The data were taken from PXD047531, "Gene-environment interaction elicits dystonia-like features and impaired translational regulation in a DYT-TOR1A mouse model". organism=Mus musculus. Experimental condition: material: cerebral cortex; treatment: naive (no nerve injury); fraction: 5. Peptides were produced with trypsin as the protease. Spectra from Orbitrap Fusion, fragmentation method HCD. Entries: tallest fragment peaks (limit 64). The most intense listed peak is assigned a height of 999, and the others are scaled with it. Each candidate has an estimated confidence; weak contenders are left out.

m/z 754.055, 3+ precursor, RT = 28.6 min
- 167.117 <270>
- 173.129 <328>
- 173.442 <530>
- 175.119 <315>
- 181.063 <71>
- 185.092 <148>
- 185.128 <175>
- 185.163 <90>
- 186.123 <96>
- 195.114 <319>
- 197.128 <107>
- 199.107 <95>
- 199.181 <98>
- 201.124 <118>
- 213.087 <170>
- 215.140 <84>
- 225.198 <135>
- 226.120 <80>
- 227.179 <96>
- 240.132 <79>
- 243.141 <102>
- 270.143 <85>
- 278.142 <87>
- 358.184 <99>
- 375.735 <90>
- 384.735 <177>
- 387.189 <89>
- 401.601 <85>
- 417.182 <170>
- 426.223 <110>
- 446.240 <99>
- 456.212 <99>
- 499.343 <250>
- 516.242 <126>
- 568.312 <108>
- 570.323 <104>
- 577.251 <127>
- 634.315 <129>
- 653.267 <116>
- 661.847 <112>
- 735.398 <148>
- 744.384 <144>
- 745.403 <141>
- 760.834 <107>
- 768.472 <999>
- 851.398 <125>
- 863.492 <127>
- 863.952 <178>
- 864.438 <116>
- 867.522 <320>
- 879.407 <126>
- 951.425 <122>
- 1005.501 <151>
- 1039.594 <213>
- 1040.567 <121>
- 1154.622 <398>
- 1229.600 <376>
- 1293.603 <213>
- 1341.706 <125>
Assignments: 768.47: y7, 1154.62: y11, 173.13: a2, 175.12: y1, 499.34: y4, 1039.59: y10, 863.95: y17++, 384.74: y7++, 417.18: b4-H2O, 735.40: y14++, 516.24: b5-H2O, 201.12: b2, 661.85: y13-H2O++, 375.74: y7-H2O++, 387.19: int. SGIE, 270.14: int. PAT
ID: SLM(+15.99)SVSGIESVN(+0.98)GDVPATPVKR
Conf.: strong, 90%
Could also be: -
PTMs: oxidation on M3 and deamidation on N12
Formula: C95H162N26O35S
Theoretical neutral mass: 2259.1417 Da
Share of listed intensity explained: 38%
Organism: Mus musculus
Measured neutral mass: 2259.143 Da
Residues the ladder does not order: S1-L2, M3-V5, S6-I8, E9-V11, G13-V15, P16-T18, P19-K21